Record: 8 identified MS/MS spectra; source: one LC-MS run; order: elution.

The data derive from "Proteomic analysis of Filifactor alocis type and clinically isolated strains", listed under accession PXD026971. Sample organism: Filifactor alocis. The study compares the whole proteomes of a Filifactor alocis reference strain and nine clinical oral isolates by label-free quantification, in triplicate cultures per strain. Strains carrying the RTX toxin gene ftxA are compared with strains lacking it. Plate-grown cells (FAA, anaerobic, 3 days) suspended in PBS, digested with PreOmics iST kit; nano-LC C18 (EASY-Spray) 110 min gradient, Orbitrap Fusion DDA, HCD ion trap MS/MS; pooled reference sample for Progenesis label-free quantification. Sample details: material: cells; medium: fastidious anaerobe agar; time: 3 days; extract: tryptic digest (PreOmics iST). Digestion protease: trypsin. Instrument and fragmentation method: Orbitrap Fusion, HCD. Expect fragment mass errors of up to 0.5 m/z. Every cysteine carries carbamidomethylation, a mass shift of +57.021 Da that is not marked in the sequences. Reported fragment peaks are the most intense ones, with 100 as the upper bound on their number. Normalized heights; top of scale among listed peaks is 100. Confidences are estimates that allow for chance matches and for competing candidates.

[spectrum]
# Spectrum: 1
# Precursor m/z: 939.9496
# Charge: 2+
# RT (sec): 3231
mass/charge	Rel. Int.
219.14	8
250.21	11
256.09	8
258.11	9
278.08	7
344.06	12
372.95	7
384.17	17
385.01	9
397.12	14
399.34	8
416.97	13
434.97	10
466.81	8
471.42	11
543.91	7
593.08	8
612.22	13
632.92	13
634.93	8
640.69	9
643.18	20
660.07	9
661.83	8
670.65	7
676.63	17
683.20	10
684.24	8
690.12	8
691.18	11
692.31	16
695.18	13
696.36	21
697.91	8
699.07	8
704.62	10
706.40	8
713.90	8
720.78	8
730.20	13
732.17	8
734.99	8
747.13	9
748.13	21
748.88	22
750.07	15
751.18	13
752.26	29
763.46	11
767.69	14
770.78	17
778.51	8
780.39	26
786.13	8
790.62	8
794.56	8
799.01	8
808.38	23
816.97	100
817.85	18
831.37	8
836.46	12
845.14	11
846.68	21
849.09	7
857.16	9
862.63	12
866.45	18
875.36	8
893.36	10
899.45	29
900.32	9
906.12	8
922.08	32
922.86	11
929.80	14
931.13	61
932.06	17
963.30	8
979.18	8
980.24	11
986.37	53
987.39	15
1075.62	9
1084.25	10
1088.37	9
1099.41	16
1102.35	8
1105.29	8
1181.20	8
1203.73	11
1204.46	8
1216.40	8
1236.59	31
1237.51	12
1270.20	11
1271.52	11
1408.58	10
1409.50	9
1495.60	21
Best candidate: FVHSGDHISFGGFTTNR (99%)
Peak identities:
m/z 219.14: a2
m/z 384.17: b3
m/z 643.18: b6
m/z 695.18: y6
m/z 752.26: y7
m/z 780.39: b7
m/z 816.97: y15^2+
m/z 866.45: y16^2+
m/z 875.36: b8-H2O
m/z 893.36: b8
m/z 899.45: y8
m/z 900.32: y8 isotope
m/z 931.13: precursor-H2O^2+
m/z 986.37: y9
m/z 987.39: y9 isotope
m/z 1099.41: y10
m/z 1236.59: y11
m/z 1237.51: y11 isotope
m/z 1408.58: y13
m/z 1409.50: y13 isotope
m/z 1495.60: y14

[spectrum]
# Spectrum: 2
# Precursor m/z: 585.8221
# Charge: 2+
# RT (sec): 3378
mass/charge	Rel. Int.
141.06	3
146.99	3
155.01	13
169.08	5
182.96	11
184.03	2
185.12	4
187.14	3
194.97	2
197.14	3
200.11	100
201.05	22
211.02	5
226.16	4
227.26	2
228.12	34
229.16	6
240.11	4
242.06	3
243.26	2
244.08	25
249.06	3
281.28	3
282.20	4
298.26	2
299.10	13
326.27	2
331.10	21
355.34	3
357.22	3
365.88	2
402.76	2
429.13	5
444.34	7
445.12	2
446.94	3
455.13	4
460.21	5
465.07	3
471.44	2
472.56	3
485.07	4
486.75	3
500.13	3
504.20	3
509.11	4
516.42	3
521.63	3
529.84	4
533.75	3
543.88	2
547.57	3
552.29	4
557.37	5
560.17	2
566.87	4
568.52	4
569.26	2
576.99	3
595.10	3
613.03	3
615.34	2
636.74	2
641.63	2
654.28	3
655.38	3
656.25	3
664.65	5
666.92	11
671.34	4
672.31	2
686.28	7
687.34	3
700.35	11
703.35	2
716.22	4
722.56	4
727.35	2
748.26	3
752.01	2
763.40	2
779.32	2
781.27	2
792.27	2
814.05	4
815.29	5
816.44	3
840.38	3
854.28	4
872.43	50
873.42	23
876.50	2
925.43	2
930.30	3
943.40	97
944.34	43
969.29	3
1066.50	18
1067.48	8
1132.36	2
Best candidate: NLAGEEILSPK (99%)
Peak identities:
m/z 146.99: y1
m/z 200.11: a2
m/z 211.02: b2-NH3
m/z 228.12: b2
m/z 244.08: y2
m/z 299.10: b3
m/z 331.10: y3
m/z 444.34: y4
m/z 485.07: b5
m/z 557.37: y5
m/z 686.28: y6
m/z 687.34: y6 isotope
m/z 727.35: b7
m/z 815.29: y7
m/z 816.44: y7 isotope
m/z 840.38: b8
m/z 872.43: y8
m/z 873.42: y8 isotope
m/z 925.43: y9-H2O
m/z 943.40: y9
m/z 944.34: y9 isotope

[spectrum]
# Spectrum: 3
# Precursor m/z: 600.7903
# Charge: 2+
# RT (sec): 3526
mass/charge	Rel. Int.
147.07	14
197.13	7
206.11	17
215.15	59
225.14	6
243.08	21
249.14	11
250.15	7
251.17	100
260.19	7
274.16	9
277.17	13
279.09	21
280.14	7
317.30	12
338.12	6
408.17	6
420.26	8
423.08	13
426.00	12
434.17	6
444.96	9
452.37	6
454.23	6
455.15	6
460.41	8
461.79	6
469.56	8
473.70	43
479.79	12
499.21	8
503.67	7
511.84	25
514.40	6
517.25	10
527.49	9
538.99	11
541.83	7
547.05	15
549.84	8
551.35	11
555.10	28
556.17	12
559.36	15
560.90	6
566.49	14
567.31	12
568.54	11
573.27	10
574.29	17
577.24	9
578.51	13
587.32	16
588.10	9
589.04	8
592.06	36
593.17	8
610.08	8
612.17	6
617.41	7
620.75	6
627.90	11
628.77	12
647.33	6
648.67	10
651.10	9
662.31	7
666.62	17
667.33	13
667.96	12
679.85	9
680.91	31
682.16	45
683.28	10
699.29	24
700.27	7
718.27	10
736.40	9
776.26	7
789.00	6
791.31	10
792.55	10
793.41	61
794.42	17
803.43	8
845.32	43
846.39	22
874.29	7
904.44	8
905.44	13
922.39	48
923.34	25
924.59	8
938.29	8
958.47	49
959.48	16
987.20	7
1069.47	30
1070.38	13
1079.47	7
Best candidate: MFEGYQNALK (99%)
Peak identities:
m/z 147.07: y1
m/z 243.08: y2-NH3
m/z 251.17: a2
m/z 260.19: y2
m/z 279.09: b2
m/z 408.17: b3
m/z 461.79: y8^2+
m/z 573.27: y5
m/z 592.06: precursor-H2O^2+
m/z 610.08: b5-H2O
m/z 736.40: y6
m/z 776.26: y7-NH3
m/z 793.41: y7
m/z 794.42: y7 isotope
m/z 904.44: y8-H2O
m/z 905.44: y8-NH3
m/z 922.39: y8
m/z 1069.47: y9
m/z 1070.38: y9 isotope

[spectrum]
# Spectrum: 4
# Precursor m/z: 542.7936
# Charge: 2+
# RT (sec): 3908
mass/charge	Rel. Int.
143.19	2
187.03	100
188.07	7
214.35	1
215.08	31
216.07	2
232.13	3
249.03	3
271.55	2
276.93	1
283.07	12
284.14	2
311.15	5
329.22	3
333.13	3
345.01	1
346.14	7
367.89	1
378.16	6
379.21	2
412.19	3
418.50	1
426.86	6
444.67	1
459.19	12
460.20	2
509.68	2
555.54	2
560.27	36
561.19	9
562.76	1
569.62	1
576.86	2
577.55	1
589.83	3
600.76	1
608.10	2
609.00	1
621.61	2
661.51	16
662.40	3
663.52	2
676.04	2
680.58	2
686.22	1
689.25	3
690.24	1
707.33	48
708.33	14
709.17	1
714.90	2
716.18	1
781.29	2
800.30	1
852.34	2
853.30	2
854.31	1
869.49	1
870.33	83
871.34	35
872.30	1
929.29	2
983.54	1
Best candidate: TLYFTINGR (99%)
Peak identities:
m/z 187.03: a2
m/z 215.08: b2
m/z 232.13: y2
m/z 329.22: y3-NH3
m/z 346.14: y3
m/z 378.16: b3
m/z 379.21: b3 isotope
m/z 459.19: y4
m/z 460.20: y4 isotope
m/z 560.27: y5
m/z 561.19: y5 isotope
m/z 689.25: y6-H2O
m/z 690.24: y6-H2O isotope
m/z 707.33: y6
m/z 708.33: y6 isotope
m/z 852.34: y7-H2O
m/z 870.33: y7
m/z 871.34: y7 isotope

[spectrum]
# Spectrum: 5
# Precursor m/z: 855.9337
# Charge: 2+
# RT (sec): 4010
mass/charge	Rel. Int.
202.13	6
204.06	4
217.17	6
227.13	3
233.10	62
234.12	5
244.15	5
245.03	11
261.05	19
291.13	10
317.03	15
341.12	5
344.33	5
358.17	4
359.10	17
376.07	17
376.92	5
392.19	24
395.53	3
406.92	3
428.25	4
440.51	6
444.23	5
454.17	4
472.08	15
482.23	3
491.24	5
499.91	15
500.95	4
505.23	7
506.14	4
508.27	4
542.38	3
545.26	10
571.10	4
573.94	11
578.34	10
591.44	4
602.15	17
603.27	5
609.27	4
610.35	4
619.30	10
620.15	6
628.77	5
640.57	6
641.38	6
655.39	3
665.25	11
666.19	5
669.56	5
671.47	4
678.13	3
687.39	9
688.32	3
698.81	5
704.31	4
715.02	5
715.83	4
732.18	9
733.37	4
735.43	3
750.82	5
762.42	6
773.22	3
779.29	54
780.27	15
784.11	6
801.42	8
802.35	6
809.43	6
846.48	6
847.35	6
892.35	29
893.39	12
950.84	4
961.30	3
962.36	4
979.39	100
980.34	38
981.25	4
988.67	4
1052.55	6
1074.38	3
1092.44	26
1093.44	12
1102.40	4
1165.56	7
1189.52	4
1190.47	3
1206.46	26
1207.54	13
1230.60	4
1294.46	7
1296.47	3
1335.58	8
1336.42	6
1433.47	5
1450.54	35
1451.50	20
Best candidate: FIDENLSINSSVTSGK (99%)
Peak identities:
m/z 204.06: y2
m/z 233.10: a2
m/z 261.05: b2
m/z 291.13: y3
m/z 358.17: b3-H2O
m/z 359.10: b3-NH3
m/z 376.07: b3
m/z 376.92: b3 isotope
m/z 392.19: y4
m/z 491.24: y5
m/z 505.23: b4
m/z 578.34: y6
m/z 602.15: b5-NH3
m/z 603.27: b5-NH3 isotope
m/z 619.30: b5
m/z 665.25: y7
m/z 666.19: y7 isotope
m/z 704.31: a6
m/z 732.18: b6
m/z 733.37: b6 isotope
m/z 779.29: y8
m/z 780.27: y8 isotope
m/z 801.42: b7-H2O
m/z 892.35: y9
m/z 893.39: y9 isotope
m/z 961.30: y10-H2O
m/z 962.36: y10-NH3
m/z 979.39: y10
m/z 980.34: y10 isotope
m/z 1074.38: y11-H2O
m/z 1092.44: y11
m/z 1093.44: y11 isotope
m/z 1189.52: y12-NH3
m/z 1190.47: y12-NH3 isotope
m/z 1206.46: y12
m/z 1207.54: y12 isotope
m/z 1335.58: y13
m/z 1336.42: y13 isotope
m/z 1450.54: y14
m/z 1451.50: y14 isotope

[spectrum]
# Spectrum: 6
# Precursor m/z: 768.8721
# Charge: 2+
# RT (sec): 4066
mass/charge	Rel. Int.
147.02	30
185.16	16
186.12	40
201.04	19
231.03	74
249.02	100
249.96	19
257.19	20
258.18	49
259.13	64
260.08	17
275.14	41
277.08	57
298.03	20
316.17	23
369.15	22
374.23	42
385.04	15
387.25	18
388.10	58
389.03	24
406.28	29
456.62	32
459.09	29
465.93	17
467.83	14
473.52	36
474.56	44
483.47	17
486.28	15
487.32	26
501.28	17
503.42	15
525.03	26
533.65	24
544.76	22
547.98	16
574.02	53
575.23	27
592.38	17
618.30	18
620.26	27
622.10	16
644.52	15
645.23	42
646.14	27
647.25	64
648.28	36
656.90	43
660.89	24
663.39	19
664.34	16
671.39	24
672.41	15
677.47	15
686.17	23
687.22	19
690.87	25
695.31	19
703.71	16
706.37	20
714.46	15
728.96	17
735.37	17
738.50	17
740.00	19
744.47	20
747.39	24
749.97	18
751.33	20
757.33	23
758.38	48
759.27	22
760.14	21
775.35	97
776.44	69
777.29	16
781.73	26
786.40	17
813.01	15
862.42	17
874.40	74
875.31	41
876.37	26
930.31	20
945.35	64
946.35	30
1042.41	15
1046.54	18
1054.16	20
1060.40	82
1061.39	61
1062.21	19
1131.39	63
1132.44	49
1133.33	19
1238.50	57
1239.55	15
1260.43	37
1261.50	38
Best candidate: EFEADAVQCIVQK (99%)
Peak identities:
m/z 147.02: y1
m/z 249.02: a2
m/z 257.19: y2-H2O
m/z 259.13: b2-H2O
m/z 275.14: y2
m/z 277.08: b2
m/z 374.23: y3
m/z 388.10: b3-H2O or y6^2+
m/z 459.09: b4-H2O
m/z 473.52: y8^2+
m/z 487.32: y4
m/z 645.23: b6-H2O
m/z 647.25: y5
m/z 775.35: y6
m/z 874.40: y7
m/z 875.31: y7 isotope
m/z 945.35: y8
m/z 946.35: y8 isotope
m/z 1060.40: y9
m/z 1061.39: y9 isotope
m/z 1131.39: y10
m/z 1132.44: y10 isotope
m/z 1260.43: y11

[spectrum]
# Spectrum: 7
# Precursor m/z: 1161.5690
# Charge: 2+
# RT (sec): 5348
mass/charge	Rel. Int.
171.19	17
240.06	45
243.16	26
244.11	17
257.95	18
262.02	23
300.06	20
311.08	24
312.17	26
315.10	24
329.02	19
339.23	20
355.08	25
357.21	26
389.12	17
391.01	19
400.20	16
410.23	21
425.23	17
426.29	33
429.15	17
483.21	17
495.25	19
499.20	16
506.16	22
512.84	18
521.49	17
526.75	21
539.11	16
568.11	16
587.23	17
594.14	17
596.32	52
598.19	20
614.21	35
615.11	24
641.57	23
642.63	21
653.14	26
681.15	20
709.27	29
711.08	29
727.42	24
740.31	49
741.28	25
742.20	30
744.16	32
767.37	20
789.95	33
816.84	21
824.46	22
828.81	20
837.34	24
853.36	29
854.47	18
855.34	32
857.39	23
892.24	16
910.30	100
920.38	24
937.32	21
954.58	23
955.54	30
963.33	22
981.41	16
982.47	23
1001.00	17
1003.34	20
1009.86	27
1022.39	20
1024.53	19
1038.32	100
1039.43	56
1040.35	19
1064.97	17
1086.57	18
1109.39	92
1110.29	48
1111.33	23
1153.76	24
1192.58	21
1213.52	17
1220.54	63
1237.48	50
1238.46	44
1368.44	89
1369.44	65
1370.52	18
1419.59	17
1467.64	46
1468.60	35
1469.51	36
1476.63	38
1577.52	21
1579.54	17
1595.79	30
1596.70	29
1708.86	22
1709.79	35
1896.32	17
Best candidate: LGSVAGEIQVMQAGAGLSFDEDK (99%)
Peak identities:
m/z 240.06: b3-H2O
m/z 257.95: b3
m/z 262.02: y2
m/z 329.02: a4
m/z 357.21: b4
m/z 391.01: y3
m/z 400.20: a5
m/z 410.23: b5-H2O
m/z 506.16: y4
m/z 614.21: b7
m/z 653.14: y5
m/z 709.27: b8-H2O
m/z 727.42: b8
m/z 740.31: y6
m/z 741.28: y6 isotope
m/z 837.34: b9-H2O
m/z 853.36: y7
m/z 854.47: y7 isotope
m/z 855.34: b9
m/z 910.30: y8
m/z 937.32: b10-NH3
m/z 963.33: y9-H2O
m/z 981.41: y9
m/z 1038.32: y10
m/z 1039.43: y10 isotope
m/z 1109.39: y11
m/z 1110.29: y11 isotope
m/z 1213.52: b12
m/z 1237.48: y12
m/z 1238.46: y12 isotope
m/z 1368.44: y13
m/z 1369.44: y13 isotope
m/z 1467.64: y14
m/z 1468.60: y14 isotope
m/z 1469.51: b16
m/z 1708.86: y16

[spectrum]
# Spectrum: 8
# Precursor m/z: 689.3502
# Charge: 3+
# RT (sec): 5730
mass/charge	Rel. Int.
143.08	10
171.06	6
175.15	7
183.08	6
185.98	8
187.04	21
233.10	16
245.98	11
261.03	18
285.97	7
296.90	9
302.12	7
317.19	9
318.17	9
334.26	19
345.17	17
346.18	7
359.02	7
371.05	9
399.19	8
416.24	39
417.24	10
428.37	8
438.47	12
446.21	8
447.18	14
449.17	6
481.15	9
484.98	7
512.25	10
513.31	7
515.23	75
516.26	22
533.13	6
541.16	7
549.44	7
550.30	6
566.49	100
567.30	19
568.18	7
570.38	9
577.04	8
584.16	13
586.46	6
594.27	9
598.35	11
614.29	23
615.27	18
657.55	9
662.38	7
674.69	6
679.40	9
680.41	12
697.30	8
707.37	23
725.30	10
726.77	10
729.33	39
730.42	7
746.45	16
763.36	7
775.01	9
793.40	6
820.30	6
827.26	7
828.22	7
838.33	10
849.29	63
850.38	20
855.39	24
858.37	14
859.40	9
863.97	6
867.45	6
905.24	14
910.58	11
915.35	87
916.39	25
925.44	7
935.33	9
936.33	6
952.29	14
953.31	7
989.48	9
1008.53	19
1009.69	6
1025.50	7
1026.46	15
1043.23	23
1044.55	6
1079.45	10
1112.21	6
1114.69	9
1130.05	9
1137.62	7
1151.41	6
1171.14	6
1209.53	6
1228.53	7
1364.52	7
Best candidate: IFGEFLMNAQGEDVVAGIR (99%)
Peak identities:
m/z 175.15: y1
m/z 233.10: a2
m/z 261.03: b2
m/z 345.17: y3
m/z 399.19: y4-NH3
m/z 416.24: y4
m/z 417.24: y4 isotope
m/z 447.18: b4
m/z 449.17: y9-H2O^2+
m/z 512.25: b9^2+
m/z 515.23: y5
m/z 516.26: y5 isotope
m/z 594.27: b5
m/z 614.29: y6
m/z 680.41: y13^2+
m/z 707.37: b6
m/z 726.77: b13^2+
m/z 729.33: y7
m/z 730.42: y7 isotope
m/z 820.30: b7-H2O
m/z 838.33: b7
m/z 858.37: y8
m/z 859.40: y8 isotope
m/z 915.35: y9
m/z 916.39: y9 isotope
m/z 935.33: b8-NH3
m/z 936.33: b8-NH3 isotope
m/z 952.29: b8
m/z 953.31: b8 isotope
m/z 1026.46: y10-NH3
m/z 1151.41: b10
m/z 1228.53: y12